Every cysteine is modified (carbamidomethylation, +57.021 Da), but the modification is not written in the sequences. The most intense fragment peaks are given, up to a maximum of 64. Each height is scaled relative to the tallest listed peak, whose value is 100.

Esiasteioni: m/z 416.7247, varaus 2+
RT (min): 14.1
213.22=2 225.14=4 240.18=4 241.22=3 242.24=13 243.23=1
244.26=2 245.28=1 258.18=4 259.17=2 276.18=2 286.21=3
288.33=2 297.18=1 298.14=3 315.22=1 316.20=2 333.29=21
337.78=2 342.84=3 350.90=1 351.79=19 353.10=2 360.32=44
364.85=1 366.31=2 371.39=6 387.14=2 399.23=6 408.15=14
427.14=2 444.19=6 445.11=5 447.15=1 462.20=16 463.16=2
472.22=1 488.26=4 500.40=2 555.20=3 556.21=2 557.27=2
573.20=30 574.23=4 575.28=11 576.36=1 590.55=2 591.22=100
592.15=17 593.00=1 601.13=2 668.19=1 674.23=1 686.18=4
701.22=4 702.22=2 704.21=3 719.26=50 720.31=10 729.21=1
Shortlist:
  LKEEGEK: almost certain, 99%
Calculated monoisotopic mass: 831.4338 Da
Error: +1.3 ppm
Species: Bacillus subtilis
Order not fixed by the main ion series: none
Explained peaks:
276.18,y2
333.29,y3
462.20,y4
591.22,y5
719.26,y6
360.32,y6^2
242.24,b2
371.39,b3
686.18,b6
258.18,y2-H2O
316.20,y3-NH3
444.19,y4-H2O
573.20,y5-H2O
225.14,b2-NH3
463.16,y4+i
592.15,y5+i
720.31,y6+i

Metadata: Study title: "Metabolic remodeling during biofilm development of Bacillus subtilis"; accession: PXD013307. The origin of the sample is Bacillus subtilis subsp. subtilis NCIB 3610 = ATCC 6051 = DSM 10. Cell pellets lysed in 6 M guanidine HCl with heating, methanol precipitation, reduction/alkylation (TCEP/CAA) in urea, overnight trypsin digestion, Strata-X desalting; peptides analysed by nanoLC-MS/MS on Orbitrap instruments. Experimental condition: strain: NCIB 3610; material: pellicle biofilm cells; time: 28 h. Peptides were generated by digestion with trypsin. Fragmentation = HCD. Fragment tolerance: 0.5 m/z.